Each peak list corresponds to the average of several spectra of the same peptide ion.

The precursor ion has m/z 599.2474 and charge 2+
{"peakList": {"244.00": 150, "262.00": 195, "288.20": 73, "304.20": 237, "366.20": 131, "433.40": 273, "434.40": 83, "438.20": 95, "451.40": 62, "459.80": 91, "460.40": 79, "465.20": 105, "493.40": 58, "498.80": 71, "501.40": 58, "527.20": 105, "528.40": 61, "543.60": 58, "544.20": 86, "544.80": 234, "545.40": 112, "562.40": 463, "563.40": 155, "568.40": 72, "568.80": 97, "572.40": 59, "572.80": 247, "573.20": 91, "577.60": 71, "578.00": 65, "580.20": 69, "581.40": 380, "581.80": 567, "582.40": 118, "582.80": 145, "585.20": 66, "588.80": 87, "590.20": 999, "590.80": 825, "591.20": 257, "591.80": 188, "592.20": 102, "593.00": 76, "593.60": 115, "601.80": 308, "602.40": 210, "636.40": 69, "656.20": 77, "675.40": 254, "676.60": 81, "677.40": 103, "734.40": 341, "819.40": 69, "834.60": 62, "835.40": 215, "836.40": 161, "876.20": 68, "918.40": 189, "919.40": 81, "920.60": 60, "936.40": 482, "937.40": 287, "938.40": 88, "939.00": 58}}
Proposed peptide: C[Carbamidomethyl]TTC[Carbamidomethyl]IEEER - firm, 99%
PTMs: carbamidomethylation on C1 and carbamidomethylation on C4; Calculated monoisotopic mass: 1196.4802 Da; Explained intensity: 33%; Residues the ladder does not order: C1-T2, E8-R9
Peak assignments: 304.20: y2; 562.40: y4; 675.40: y5; 835.40: y6; 936.40: y7; 262.00: b2; 636.40: b5; 918.40: y7-H2O; 590.20: precursor-H2O²⁺; 563.40: y4+i; 676.60: y5+i; 937.40: y7+i

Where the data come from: Origin (species): Danio rerio. Precursors were fragmented using CID. Fragments were measured at unit resolution, so match them within 0.5 m/z.